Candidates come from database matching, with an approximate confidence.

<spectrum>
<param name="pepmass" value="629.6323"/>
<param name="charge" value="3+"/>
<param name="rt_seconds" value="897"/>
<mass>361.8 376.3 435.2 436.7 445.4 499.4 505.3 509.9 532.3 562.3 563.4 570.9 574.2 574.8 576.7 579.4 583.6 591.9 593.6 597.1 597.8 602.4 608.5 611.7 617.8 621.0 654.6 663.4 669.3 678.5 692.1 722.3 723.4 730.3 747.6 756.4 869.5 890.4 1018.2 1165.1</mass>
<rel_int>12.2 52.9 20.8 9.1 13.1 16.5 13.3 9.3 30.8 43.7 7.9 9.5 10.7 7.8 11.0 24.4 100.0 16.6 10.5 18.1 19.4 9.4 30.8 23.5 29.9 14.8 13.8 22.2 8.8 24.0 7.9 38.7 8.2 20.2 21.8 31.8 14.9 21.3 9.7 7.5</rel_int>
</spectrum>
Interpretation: [TMT6plex]-SQSPTC[Carbamidomethyl]QM[Oxidation]C[Carbamidomethyl]GEK[TMT6plex] [99%]
Modified residues: a TMT 6/10/11-plex tag on the N-terminus, carbamidomethylation on C6, oxidation on M8, carbamidomethylation on C9 and a TMT 6/10/11-plex tag on K12
Formula: C69[13C]8H129N19[15N]2O27S3
Bond coverage: 8 of 11
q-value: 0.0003
From protein: Tetraspanin-31 (TSPAN31, Q12999)
Peaks accounted for: 361.8: y(4)++, 376.3: y(1), 435.2: y(5)++, 436.7: b(6)-H2O++, 499.4: y(6)++, 505.3: y(2), 509.9: b(7)++, 532.3: b(3), 562.3: y(3), 563.4: y(3) 13C, 579.4: y(7)++, 583.6: b(8)++, 621.0: y(8)-H2O++, 663.4: b(9)++, 669.3: y(9)-H2O++, 678.5: y(9)++, 692.1: b(10)++, 722.3: y(4), 723.4: y(4) 13C, 730.3: b(5), 756.4: b(11)++, 869.5: y(5), 890.4: b(6)

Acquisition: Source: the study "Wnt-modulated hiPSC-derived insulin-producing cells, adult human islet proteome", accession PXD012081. In terms of species, the sample is from Homo sapiens. The sample was digested using trypsin. Mass spectrometer Orbitrap Fusion, fragmentation CID. Low-resolution MS/MS; allow 0.5 m/z on fragment masses.